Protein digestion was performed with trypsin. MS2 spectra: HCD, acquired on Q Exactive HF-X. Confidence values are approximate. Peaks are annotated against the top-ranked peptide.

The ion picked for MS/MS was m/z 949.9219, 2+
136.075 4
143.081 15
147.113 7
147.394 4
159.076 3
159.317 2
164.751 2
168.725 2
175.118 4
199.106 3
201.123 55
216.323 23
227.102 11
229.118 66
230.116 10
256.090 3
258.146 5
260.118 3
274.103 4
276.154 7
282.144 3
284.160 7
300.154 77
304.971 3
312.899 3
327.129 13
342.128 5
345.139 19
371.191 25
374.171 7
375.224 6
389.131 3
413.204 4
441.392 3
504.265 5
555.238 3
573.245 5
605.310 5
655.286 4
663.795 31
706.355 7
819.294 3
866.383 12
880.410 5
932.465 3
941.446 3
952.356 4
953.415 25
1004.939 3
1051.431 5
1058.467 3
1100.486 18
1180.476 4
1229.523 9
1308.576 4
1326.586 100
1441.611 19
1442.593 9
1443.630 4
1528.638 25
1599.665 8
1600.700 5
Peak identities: internal-AA (143.081) | y1+ (147.113) | internal-AS (159.076) | internal-PE-CO (199.106) | a2+ (201.123) | internal-PE (227.102) | b2+ (229.118) | internal-ASD-H2O (256.090) | y2-H2O+ (258.146) | internal-ASD (274.103) | y2+ (276.154) | b3-H2O+ (282.144) | b3+ (300.154) | internal-DPE (342.128) | internal-AASD (345.139) | b4+ (371.191) | internal-PEF (374.171) | y3+ (375.224) | y4+ (504.265) | b6-H2O+ (555.238) | b6+ (573.245) | y5+ (605.310) | y11-NH3++ (655.286) | y11++ (663.795) | y6+ (706.355) | y7+ (866.383) | y8+ (953.415) | y9+ (1100.486) | y10+ (1229.523) | y11-H2O+ (1308.576) | y11+ (1326.586) | y12+ (1441.611) | y13+ (1528.638) | y14+ (1599.665)
Candidate: DIAASDPEFSC(+57.02)TTEVEK [99%]
PTMs: carbamidomethylation on C11
Molecular formula: C79H123N19O33S
Calculated monoisotopic mass: 1897.8251 Da
Share of listed intensity explained: 81%
Measured neutral mass: 1897.829 Da